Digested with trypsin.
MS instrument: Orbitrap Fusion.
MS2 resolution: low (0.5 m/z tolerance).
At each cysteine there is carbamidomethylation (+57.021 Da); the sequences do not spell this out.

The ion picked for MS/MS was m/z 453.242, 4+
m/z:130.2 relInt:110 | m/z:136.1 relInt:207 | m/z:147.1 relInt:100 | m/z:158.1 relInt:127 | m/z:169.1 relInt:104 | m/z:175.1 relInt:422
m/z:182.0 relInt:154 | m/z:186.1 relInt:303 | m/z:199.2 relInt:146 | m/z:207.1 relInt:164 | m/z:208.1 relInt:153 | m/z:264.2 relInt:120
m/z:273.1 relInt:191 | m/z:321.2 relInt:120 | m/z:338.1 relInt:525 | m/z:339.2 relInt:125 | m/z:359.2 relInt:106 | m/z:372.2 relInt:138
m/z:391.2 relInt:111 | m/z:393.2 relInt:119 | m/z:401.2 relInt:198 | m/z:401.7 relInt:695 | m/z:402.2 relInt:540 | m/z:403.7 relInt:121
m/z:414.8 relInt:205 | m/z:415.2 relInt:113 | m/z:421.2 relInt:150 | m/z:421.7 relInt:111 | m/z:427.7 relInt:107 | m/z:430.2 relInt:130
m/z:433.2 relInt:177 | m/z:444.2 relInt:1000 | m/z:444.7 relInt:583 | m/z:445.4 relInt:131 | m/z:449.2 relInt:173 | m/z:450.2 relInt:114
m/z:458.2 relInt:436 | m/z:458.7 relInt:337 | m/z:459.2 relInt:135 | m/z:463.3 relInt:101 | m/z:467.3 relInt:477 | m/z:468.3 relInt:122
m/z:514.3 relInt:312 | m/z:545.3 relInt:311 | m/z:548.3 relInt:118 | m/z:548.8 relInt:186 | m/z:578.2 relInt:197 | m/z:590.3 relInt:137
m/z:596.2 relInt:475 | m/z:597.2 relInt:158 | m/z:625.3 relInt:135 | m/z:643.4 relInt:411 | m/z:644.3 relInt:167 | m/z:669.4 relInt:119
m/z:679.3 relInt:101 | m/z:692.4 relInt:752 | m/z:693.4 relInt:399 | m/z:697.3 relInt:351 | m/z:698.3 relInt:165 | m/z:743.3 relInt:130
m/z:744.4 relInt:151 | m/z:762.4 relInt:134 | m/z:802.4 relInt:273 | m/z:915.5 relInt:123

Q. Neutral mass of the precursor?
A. 1808.939 Da [(m/z − 1.00728) × 4].

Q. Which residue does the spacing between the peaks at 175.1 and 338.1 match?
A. The residue mass of tyrosine (Y) is 163.1, which matches the gap of 163.0.

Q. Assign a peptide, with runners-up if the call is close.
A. TSEVGNSKNLSNKIYR - 99%

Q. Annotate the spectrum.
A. 402.2 [b8^2], 338.1 [y2], 175.1 [y1], 697.3 [y12^2], 136.1 [Imm-Y], 433.2 [y3-H2O], 762.4 [y6-H2O], 158.1 [y1-NH3], 321.2 [y2-NH3], 669.4 [y11^2]